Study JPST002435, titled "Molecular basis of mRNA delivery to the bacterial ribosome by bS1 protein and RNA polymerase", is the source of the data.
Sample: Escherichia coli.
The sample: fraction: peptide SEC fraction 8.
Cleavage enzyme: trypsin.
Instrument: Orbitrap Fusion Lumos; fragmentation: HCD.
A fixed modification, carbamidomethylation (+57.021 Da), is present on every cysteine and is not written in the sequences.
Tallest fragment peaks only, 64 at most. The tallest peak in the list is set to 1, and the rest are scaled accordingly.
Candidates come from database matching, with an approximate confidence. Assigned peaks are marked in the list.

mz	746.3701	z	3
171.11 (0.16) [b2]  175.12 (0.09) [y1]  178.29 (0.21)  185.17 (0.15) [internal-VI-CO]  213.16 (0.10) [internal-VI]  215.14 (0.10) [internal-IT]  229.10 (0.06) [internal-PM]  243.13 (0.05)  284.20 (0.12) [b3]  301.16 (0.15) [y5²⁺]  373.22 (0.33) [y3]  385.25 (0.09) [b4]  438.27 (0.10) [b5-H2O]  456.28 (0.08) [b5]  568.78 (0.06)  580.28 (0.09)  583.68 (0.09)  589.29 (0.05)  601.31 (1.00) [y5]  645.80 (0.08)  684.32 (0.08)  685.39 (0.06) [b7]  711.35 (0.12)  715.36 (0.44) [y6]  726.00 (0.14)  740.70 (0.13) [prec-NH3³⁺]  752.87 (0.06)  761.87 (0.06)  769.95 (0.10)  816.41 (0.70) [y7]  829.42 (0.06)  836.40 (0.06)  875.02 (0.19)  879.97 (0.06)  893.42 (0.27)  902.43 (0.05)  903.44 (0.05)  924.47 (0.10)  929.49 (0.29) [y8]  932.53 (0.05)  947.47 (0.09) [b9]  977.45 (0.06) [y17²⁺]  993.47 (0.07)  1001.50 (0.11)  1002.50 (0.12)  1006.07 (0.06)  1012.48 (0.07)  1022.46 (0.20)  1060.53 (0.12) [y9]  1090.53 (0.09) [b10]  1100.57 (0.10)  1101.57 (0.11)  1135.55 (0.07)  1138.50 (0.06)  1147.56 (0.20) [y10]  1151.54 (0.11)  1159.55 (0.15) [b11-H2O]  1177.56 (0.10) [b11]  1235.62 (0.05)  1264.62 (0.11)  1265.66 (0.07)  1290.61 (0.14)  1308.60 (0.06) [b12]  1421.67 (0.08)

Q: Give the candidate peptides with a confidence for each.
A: AVITATQMME(+14.02)SMITNPMPTR
Posterior probability: 0.90